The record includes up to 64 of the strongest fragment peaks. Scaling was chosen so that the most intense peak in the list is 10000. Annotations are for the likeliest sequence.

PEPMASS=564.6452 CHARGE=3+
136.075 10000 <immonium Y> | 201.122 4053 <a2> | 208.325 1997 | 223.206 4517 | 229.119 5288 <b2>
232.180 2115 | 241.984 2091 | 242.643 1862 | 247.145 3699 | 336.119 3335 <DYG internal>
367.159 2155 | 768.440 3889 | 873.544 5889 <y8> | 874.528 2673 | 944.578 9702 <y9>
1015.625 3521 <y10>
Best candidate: LDYGDLAAGIDSIIKK (probable)
Modifications: none
Molecular formula: C76H126N18O25
Calculated mass: 1690.9142 Da
Intensity explained: 63%
Bond coverage: 4 of 15
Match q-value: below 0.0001
From protein: DNA double-strand break repair protein Mre11 (mre11, A0A060HH86)

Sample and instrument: Organism(s): Nitrososphaera viennensis EN76. Protease for the digest: trypsin. The measurements were made on Q Exactive Plus. Processing: isotope clusters collapsed and converted to charge 1; other peaks left as measured.